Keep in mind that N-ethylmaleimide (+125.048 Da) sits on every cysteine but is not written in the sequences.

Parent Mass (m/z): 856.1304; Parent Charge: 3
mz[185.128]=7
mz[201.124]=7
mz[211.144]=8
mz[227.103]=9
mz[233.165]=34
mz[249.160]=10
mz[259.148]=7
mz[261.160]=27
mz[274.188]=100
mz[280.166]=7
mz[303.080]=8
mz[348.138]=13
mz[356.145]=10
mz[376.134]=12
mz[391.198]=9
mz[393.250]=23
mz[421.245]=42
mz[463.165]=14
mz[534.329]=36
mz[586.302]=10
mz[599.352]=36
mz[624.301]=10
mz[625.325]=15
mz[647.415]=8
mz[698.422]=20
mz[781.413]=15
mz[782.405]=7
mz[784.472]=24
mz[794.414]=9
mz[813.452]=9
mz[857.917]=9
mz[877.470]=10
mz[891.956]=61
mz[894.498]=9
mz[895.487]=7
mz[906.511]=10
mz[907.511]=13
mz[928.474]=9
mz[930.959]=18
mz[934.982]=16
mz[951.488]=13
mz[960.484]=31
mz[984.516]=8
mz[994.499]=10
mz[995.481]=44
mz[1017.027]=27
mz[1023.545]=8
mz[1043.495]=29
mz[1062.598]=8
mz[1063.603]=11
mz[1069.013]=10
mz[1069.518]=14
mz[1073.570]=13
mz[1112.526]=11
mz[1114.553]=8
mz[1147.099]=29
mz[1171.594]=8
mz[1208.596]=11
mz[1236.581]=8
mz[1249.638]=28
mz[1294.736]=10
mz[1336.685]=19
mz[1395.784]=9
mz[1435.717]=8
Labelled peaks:
274.19,y(2) +VR
599.35,y(5) +PLD
698.42,y(6) +V
813.45,y(7) +D
928.47,y(8) +D
1043.50,y(9) +D
1171.59,y(10) +K
586.30,y(10)²⁺
891.96,y(16)²⁺
960.48,y(17)²⁺ +H
1017.03,y(18)²⁺ +L
1073.57,y(19)²⁺ +L
421.25,b(4)
534.33,b(5) +L
647.42,b(6) +L
784.47,b(7) +H
1294.74,b(12)
1395.78,b(13) +T
877.47,b(16)²⁺ +KDD
934.98,b(17)²⁺ +D
984.52,b(18)²⁺ +V
1147.10,b(21)²⁺ +PLD
951.49,y(17)-H2O²⁺
280.17,a(3)
393.25,a(4)
211.14,int(PL)
Leading candidate: (pyro)-QPVLLLHPLGGWTKDDDVPLDVR
Confidence: very high
Other contenders: none found
Elemental formula: C118H184N30O34 | Theoretical neutral mass: 2565.3591 Da | Explained intensity: 55% | Bond coverage: 12 of 22 | Residues the ladder does not order: Q1-L4, P8-W12, P19-D21, V22-R23

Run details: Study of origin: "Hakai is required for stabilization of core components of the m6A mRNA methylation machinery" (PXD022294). Material from Drosophila melanogaster was analysed. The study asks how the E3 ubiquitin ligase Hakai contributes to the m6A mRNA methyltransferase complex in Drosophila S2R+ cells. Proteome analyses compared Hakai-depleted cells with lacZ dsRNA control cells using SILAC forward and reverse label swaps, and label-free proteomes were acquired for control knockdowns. Sample conditions: strain: S2R+; material: cells; silac mix: Hakai knockdown (heavy) vs lacZ control knockdown (light), forward. Digestion: trypsin. Instrument and fragmentation method: Q Exactive Plus, HCD.